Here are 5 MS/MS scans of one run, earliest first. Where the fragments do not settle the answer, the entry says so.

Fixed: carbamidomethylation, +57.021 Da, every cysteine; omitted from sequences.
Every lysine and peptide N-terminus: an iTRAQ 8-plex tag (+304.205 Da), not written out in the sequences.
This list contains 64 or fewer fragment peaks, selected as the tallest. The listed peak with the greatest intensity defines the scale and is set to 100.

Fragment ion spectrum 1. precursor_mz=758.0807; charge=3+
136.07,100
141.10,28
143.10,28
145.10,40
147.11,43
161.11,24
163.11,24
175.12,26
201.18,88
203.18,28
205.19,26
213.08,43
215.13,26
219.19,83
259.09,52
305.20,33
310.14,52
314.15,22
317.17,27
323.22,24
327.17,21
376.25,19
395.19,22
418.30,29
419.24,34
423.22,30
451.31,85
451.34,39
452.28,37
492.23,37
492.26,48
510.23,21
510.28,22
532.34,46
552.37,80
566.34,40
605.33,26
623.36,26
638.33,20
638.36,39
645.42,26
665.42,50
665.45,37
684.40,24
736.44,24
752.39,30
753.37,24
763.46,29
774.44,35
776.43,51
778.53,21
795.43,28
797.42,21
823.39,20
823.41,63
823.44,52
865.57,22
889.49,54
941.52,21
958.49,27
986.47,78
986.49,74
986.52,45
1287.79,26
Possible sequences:
1) FANGGAYPPDLSLITK | 0.70
Peak identities: 136.07 is Imm-Y, 451.31 is y1, 452.28 is b1, 552.37 is y2, 665.45 is y3, 778.53 is y4, 865.57 is y5, 1287.79 is y9

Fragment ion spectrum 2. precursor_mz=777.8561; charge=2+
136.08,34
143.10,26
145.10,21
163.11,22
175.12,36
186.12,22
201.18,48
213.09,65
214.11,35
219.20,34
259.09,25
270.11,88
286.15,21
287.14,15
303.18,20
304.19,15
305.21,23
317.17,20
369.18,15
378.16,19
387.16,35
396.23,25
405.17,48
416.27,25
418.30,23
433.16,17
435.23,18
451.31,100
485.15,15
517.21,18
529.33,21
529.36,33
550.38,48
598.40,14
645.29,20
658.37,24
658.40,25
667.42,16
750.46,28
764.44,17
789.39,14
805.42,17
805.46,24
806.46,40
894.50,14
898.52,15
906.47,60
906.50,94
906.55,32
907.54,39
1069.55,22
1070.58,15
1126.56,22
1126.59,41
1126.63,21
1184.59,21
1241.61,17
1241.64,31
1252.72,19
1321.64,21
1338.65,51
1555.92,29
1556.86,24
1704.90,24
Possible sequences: no peptide assigned

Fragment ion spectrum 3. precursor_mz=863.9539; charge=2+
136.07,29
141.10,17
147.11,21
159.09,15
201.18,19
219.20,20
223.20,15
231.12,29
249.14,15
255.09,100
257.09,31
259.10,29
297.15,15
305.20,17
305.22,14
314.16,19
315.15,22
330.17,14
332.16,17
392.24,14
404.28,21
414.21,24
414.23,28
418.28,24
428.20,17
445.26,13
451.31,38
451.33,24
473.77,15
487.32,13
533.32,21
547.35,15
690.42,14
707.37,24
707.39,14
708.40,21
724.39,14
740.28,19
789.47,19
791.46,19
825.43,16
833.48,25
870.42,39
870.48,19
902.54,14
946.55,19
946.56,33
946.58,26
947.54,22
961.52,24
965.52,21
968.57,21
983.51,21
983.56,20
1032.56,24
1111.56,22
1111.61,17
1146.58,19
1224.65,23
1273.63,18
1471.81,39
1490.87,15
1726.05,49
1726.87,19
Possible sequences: not identified

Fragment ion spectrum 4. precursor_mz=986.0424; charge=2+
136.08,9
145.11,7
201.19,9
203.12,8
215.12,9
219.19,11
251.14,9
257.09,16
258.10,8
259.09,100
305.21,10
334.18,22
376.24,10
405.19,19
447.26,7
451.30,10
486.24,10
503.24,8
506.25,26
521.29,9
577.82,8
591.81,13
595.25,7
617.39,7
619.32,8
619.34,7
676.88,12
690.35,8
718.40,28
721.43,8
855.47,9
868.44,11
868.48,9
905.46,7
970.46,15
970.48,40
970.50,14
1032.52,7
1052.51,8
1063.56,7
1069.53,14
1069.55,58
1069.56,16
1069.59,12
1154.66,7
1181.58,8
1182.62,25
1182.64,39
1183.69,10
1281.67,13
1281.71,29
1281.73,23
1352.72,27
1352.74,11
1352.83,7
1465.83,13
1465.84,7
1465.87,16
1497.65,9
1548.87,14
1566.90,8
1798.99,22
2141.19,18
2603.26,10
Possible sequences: unassigned

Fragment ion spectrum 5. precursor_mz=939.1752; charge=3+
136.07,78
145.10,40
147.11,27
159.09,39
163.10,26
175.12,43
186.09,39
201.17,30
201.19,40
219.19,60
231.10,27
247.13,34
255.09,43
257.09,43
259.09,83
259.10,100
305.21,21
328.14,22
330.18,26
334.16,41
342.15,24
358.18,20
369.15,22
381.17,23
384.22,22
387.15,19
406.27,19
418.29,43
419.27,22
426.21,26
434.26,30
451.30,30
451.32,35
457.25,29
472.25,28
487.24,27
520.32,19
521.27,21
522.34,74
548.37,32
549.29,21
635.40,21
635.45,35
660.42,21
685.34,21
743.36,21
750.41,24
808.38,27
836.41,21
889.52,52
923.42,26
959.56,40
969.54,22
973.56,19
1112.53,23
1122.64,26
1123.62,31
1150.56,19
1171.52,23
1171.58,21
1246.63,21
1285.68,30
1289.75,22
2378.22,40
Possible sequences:
1) ILEGLEYYPSGSVVDGLAAAFLAR | 0.90
Peak identities: 136.07 is Imm-Y, 175.12 is y1, 418.29 is b1, 660.42 is b3, 889.52 is y9, 959.56 is b6, 1122.64 is b7, 1285.68 is b8

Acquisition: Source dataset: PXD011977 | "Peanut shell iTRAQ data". Sample from Arachis hypogaea. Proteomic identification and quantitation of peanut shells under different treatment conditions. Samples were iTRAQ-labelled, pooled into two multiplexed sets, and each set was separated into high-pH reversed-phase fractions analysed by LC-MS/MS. Sample conditions: run type: fraction series; material: shell; extract: high-pH reversed-phase peptide fraction; itraq channels: mixed treatment conditions. Protease for the digest: trypsin. Instrument of acquisition: TripleTOF 5600.